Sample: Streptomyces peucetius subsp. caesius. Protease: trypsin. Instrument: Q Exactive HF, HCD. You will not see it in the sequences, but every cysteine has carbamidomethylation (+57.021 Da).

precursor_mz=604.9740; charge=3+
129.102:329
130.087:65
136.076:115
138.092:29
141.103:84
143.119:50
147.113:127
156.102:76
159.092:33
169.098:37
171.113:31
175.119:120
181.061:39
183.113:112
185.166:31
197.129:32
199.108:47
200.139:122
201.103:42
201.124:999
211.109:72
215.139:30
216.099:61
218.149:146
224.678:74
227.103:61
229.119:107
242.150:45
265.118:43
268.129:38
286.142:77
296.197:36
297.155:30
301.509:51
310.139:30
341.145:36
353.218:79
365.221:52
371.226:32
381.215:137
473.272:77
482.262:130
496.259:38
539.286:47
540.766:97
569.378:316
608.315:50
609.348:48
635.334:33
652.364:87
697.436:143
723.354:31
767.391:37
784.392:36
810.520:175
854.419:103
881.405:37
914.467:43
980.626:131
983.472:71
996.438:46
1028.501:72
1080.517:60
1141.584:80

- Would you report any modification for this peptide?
  The answer is no.

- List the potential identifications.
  {"DLEDAKLNFDGITYAK": "very strong, 99%"}

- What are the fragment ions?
  - 147.11: y1
- 218.15: y2
- 381.22: y3
- 482.26: y4
- 652.36: y6
- 767.39: y7
- 914.47: y8
- 1028.50: y9
- 1141.58: y10
- 229.12: b2
- 129.10: y1-H2O
- 130.09: y1-NH3
- 200.14: y2-H2O
- 784.39: y14-NH3++
- 211.11: b2-H2O
- 201.12: a2
- 136.08: immonium Y
Looks chimeric with: EVGLLQPVVVR (2+, m/z 604.87): y1 175.12, y5 569.38, y6 697.44, y7 810.52, y9 980.63